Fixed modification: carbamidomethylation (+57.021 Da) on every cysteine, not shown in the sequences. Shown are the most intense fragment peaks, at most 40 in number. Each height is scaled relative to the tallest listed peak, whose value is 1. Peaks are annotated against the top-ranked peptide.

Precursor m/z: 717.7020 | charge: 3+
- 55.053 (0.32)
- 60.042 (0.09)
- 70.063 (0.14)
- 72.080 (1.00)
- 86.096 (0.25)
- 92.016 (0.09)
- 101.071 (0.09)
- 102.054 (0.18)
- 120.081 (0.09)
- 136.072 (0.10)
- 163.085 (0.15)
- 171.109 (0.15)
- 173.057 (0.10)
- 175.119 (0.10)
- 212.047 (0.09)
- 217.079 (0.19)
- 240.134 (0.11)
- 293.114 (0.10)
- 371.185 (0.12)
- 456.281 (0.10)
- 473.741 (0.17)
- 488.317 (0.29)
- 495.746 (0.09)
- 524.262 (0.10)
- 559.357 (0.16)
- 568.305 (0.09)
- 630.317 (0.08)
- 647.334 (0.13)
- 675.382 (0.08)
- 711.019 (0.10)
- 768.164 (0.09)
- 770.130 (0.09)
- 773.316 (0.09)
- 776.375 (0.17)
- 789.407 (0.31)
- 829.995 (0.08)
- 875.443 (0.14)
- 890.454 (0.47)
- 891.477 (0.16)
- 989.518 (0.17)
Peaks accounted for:
m/z 72.080: Imm-V
m/z 86.096: Imm-L/I
m/z 102.054: Imm-E
m/z 136.072: Imm-Y
m/z 171.109: b2
m/z 175.119: y1
m/z 217.079: int. SE
m/z 293.114: int. YE
m/z 371.185: b4
m/z 488.317: y4
m/z 559.357: y5
m/z 647.334: b6
m/z 776.375: b7
m/z 789.407: y7
m/z 875.443: b8
m/z 890.454: y8
m/z 989.518: y9
Proposed peptides:
  IGEALYEVASEVTDDASIIR | confident
PTMs: none; Chemical formula: C93H151N23O35; Share of listed intensity explained: 61%; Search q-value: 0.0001; Residues the ladder does not order: I1-G2, E3-A4, L5-Y6, A9-E11, S17-I19

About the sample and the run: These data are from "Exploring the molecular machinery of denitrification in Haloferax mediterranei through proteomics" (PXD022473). Sample source (organism): Haloferax mediterranei ATCC 33500. Sample conditions: strain: R-4 (ATCC 33500); material: membrane fraction (detergent micelles); genotype: wild type; treatment: anaerobic with 50 mM nitrate (denitrifying); time: 6 days anaerobic incubation; medium: 20% salt water with 0.5% yeast extract; extract: Triton X-100 solubilised membrane proteins; method: reversed-phase peptide LC, positive ESI QTOF, Auto MS/MS. The digestion used trypsin. Dissociation method: CID.